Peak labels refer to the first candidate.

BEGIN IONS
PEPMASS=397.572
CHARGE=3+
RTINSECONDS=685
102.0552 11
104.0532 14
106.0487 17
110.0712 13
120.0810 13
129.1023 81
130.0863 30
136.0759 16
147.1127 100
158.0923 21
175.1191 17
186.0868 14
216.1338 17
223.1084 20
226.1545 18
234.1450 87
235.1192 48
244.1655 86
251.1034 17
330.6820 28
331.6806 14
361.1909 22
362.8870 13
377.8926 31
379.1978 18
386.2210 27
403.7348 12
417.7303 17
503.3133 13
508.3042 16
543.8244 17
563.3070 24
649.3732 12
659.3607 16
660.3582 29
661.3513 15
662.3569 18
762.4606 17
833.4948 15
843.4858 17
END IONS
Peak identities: {"y(1)+": 147.1127, "y(2)+": 244.1655, "y(8)++": 503.3133, "b(2)+": 186.0868, "b(6)++": 361.1909, "b(7)++": 417.7303, "y(1)-H2O+": 129.1023, "y(1)-NH3+": 130.0863, "y(2)-H2O+": 226.1545, "a(2)+": 158.0923, "Imm-E": 102.0552, "Imm-H": 110.0712}
Possible peptides:
- NALRHEIIPK (confidence 0.99)
Matched intensity: 41% | Cleavages seen: 5 of 9 | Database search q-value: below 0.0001 | From protein: tRNA(Ile)-lysidine synthase (tilS, B2UKX8) | Taxon: Akkermansia muciniphila | Neutral mass: 1189.694 Da

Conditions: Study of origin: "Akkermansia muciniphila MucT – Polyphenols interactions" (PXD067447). Sample species: Akkermansia muciniphila ATCC BAA-835. Sample conditions: strain: MucT (ATCC BAA-835); material: cells; medium: basal medium; treatment: vehicle control; time: 21 h. Digestion enzyme: trypsin. The instrument was Orbitrap Exploris 480, and the fragmentation method was HCD.